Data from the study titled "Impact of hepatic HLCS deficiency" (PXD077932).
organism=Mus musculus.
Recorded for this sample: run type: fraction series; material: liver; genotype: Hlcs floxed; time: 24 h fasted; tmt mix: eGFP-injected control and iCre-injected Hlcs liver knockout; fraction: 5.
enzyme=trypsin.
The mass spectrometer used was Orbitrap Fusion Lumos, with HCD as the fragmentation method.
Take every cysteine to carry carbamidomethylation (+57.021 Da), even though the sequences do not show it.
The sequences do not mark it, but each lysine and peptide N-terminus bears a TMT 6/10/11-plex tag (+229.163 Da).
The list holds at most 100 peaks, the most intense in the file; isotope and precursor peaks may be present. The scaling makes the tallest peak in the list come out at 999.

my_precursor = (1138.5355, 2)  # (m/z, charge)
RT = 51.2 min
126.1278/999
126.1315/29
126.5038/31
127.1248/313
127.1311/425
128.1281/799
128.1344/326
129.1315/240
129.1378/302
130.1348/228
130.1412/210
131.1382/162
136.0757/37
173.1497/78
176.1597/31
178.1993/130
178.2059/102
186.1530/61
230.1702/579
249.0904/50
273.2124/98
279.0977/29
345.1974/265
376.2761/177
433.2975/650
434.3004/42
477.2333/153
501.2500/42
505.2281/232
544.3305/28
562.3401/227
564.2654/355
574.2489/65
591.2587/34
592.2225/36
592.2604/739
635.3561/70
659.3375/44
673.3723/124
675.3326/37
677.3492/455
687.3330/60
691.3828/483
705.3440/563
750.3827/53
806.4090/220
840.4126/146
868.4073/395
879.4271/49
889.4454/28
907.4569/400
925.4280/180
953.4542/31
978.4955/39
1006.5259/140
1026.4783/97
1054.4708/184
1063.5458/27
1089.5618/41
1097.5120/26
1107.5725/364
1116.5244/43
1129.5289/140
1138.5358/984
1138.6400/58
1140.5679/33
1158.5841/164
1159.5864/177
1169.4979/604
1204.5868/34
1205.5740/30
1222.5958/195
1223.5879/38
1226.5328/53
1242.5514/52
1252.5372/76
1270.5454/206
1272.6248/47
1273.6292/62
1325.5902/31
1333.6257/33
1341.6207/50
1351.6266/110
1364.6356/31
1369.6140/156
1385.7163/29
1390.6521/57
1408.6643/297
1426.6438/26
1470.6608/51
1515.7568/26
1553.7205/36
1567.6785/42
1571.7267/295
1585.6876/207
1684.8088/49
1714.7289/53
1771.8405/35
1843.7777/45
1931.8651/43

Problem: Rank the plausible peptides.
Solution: DCSIYGEDTVTDEEGK
Conf.: confident, 99%

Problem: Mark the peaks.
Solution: 126.1278 is reporter; 1138.5358 is precursor 2+; 128.1281 is reporter; 592.2604 is b3; 433.2975 is y2; 1169.4979 is b8; 230.1702 is whole tag; 705.3440 is b4; 691.3828 is y4; 677.3492 is a4; 127.1311 is reporter; 907.4569 is y6; 868.4073 is b5; 1107.5725 is y8; 564.2654 is a3; 128.1344 is reporter; 127.1248 is reporter; 129.1378 is reporter; 1408.6643 is y11; 1571.7267 is y12; 345.1974 is b1; 129.1315 is reporter; 505.2281 is b2; 130.1348 is reporter; 562.3401 is y3; 806.4090 is y5; 130.1412 is reporter; 1585.6876 is b12; 1270.5454 is b9; 1222.5958 is y9; 1054.4708 is b7; 925.4280 is b6; 376.2761 is y1; 131.1382 is reporter; 1369.6140 is b10; 477.2333 is a2; 840.4126 is a5; 1006.5259 is y7; 1129.5289 is precursor-H2O 2+; 673.3723 is y4-H2O; 1026.4783 is a7; 1252.5372 is b9-H2O; 574.2489 is b3-H2O; 687.3330 is b4-H2O; 1390.6521 is y11-H2O; 1714.7289 is b13; 1242.5514 is a9; 1470.6608 is b11; 1341.6207 is a10; 1684.8088 is y13; 1843.7777 is b14; 1931.8651 is y15; 434.3004 is y2 M+1; 1567.6785 is b12-H2O; 1089.5618 is y8-H2O; 136.0757 is Y immonium; 1553.7205 is y12-H2O; 1771.8405 is y14; 1204.5868 is y9-H2O; 1333.6257 is y10-H2O; 1205.5740 is y9-NH3; 126.1315 is reporter; 544.3305 is y3-H2O; 889.4454 is y6-H2O

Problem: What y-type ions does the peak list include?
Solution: y1, y2, y3, y4, y5, y6, y7, y8, y9, y11, y12, y13, y14 and y15.

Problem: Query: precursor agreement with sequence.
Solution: Calculated m/z 1138.5357 implies an error of -0.1 ppm.

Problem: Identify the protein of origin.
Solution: BOS complex subunit NOMO1 (Nomo1, Q6GQT9), residues 979 to 994.